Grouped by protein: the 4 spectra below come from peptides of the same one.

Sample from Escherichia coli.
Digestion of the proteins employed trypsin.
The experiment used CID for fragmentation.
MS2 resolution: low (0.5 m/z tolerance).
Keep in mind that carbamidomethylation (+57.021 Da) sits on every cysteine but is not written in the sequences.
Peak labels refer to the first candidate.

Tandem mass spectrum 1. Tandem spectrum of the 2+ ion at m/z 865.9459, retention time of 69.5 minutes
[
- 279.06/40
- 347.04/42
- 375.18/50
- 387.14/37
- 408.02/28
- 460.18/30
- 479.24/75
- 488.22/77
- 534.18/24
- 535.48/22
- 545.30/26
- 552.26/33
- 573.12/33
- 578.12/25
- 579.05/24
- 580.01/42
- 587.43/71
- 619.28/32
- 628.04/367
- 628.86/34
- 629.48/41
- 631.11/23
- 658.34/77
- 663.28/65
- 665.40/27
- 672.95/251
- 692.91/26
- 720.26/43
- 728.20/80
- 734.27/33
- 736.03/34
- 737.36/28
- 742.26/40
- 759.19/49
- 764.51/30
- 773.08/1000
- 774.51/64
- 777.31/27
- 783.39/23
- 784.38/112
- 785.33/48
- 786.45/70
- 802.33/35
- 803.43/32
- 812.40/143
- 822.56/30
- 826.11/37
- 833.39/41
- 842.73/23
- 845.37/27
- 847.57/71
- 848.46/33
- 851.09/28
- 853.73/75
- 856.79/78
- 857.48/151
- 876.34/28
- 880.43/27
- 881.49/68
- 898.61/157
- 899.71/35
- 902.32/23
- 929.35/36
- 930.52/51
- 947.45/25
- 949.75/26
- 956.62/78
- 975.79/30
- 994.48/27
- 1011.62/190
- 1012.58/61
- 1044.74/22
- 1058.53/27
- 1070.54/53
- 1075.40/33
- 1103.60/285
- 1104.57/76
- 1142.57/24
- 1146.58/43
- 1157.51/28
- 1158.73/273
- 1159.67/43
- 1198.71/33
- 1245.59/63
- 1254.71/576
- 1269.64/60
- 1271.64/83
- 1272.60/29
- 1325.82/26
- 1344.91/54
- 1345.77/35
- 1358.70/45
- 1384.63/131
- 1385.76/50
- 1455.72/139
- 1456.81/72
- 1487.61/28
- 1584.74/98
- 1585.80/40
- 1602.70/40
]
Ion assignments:
460.18: y4
628.04: y6 +PA
784.38: y7 +R
898.61: y8 +N
1011.62: y9 +L
1158.73: y10 +F
672.95: y11^2+ +W
773.08: y13^2+ +AE
387.14: b4
573.12: b5 +W
720.26: b6 +F
833.39: b7 +L
947.45: b8 +N
1103.60: b9 +R
1271.64: b11 +PA
1384.63: b12 +L
1455.72: b13 +A
1584.74: b14 +E
880.43: y8-H2O
881.49: y8-NH3
929.35: b8-H2O
1254.71: b11-NH3
545.30: a5
728.20: b13^2+ or y12-H2O^2+
628.86: y6 isotope
785.33: y7 isotope
899.71: y8 isotope
1012.58: y9 isotope
1104.57: b9 isotope
1159.67: y10 isotope
1272.60: b11 isotope
1385.76: b12 isotope
1585.80: b14 isotope
Candidate sequences:
  ADAEWFLNRPALAEK 99%

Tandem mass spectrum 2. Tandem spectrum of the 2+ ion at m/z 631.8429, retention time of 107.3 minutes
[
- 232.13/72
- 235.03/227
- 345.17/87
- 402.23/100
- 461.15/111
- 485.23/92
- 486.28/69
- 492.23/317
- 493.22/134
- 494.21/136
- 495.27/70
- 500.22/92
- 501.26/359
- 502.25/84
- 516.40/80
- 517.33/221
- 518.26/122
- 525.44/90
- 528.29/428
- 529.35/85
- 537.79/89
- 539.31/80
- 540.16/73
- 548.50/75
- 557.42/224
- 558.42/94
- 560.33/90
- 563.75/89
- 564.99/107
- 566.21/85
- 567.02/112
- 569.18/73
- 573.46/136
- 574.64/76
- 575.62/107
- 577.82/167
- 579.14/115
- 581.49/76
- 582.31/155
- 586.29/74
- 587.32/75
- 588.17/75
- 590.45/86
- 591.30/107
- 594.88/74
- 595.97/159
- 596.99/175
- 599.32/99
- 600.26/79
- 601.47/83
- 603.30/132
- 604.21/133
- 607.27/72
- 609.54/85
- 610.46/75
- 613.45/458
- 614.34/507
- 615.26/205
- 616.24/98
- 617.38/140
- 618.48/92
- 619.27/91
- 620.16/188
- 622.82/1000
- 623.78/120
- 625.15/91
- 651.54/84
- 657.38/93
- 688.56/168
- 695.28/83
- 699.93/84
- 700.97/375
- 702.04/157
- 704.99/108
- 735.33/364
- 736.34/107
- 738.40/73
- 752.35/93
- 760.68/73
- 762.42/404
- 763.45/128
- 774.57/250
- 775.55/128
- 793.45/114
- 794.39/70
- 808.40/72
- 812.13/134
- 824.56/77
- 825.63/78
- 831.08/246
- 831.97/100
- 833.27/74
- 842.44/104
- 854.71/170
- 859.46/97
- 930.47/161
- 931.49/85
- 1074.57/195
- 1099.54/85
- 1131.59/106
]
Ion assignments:
501.26: y6
735.33: y8 +SF
528.29: b5
762.42: b7 +SF
859.46: b8 +P
930.47: b9 +A
1074.57: b11 +GS
1131.59: b12 +G
587.32: a6
622.82: parent-H2O^2+
502.25: y6 isotope
529.35: b5 isotope
736.34: y8 isotope
763.45: b7 isotope
931.49: b9 isotope
Candidate sequences:
  FPIGISFPAGSGL 99%

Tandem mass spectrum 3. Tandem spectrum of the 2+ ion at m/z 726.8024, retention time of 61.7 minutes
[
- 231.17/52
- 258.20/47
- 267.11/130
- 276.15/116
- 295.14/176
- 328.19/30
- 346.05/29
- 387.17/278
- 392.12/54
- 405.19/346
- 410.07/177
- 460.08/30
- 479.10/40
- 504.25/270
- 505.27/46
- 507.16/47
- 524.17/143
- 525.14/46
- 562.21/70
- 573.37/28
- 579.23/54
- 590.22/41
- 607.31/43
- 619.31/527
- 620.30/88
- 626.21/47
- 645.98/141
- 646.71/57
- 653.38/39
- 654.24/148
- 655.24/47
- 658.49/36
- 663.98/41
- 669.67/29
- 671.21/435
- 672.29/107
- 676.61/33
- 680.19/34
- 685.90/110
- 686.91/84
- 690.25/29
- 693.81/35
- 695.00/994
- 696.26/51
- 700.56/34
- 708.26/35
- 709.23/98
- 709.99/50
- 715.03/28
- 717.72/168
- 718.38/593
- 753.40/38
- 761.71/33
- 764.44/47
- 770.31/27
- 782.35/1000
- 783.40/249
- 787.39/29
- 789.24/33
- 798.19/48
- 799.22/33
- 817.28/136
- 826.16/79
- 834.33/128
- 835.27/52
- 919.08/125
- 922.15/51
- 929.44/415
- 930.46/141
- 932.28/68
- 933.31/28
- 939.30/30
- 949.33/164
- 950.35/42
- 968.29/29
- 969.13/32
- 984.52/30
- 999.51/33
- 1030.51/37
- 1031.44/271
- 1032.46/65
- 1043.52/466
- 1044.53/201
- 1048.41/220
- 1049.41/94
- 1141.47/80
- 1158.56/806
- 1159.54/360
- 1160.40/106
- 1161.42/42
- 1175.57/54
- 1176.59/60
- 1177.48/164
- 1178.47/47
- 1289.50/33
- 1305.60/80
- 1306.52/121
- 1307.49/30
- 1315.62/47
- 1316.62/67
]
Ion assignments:
276.15: y2 +EK
405.19: y3 +E
504.25: y4 +V
619.31: y5 +D
782.35: y6 +Y
929.44: y7 +F
1043.52: y8 +N
1158.56: y9 +D
1305.60: y10 +F
295.14: b2 +M(ox)F
410.07: b3 +D
524.17: b4 +N
671.21: b5 +F
834.33: b6 +Y
949.33: b7 +D
1048.41: b8 +V
1177.48: b9 +E
1306.52: b10 +E
258.20: y2-H2O
387.17: y3-H2O
764.44: y6-H2O
1141.47: y9-NH3
392.12: b3-H2O
507.16: b4-NH3
654.24: b5-NH3
817.28: b6-NH3
932.28: b7-NH3
1031.44: b8-NH3
1289.50: b10-NH3
267.11: a2
717.72: parent-H2O^2+
505.27: y4 isotope
525.14: b4 isotope
620.30: y5 isotope
655.24: b5-NH3 isotope
672.29: b5 isotope
783.40: y6 isotope
835.27: b6 isotope
930.46: y7 isotope
933.31: b7-NH3 isotope
950.35: b7 isotope
1032.46: b8-NH3 isotope
1044.53: y8 isotope
1049.41: b8 isotope
1159.54: y9 isotope
1178.47: b9 isotope
1307.49: b10 isotope
Candidate sequences:
  M(ox)FDNFYDVEEK 99%

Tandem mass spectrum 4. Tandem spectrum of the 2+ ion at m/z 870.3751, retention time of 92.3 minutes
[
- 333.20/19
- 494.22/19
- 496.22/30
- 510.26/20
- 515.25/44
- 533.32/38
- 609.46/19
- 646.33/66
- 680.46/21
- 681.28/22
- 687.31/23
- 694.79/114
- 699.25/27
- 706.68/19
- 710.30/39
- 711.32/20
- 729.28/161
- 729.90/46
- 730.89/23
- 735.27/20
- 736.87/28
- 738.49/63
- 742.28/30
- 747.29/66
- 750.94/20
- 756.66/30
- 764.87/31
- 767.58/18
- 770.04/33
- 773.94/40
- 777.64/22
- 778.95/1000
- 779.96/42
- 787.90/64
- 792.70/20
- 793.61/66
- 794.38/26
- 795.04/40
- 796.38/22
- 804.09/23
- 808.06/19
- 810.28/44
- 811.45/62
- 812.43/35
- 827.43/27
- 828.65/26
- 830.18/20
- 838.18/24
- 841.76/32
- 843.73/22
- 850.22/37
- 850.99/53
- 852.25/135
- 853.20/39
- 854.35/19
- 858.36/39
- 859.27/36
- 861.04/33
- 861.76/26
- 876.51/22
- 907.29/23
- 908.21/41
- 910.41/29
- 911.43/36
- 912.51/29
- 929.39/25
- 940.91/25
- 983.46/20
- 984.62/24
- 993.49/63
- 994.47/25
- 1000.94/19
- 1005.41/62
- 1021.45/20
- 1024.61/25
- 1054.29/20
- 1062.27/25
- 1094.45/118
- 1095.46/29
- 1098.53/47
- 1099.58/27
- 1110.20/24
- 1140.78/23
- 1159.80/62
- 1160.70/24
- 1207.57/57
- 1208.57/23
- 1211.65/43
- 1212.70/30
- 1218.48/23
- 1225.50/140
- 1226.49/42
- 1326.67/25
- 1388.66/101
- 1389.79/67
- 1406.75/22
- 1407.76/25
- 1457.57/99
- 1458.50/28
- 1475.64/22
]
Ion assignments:
735.27: y6
993.49: y8 +EE
1094.45: y9 +T
1406.75: y12 +AQL
533.32: b5
646.33: b6 +L
747.29: b7 +T
876.51: b8 +E
1005.41: b9 +E
1225.50: b11 +GY
1475.64: b13 +YS
729.28: b7-H2O
858.36: b8-H2O
1457.57: b13-H2O
1388.66: b12 or y12-H2O
994.47: y8 isotope
1095.46: y9 isotope
1226.49: b11 isotope
Candidate sequences:
  M(ox)DAAQLTEEGYYSVF 99%

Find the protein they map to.
Aconitate hydratase B (acnB, P36683).

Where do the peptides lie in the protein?
MFDNFYDVEEK (125-135), ADAEWFLNRPALAEK (151-165), FPIGISFPAGSGL (502-514), MDAAQLTEEGYYSVF (743-757).

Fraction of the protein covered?
6%, that is 54 of 865 residues.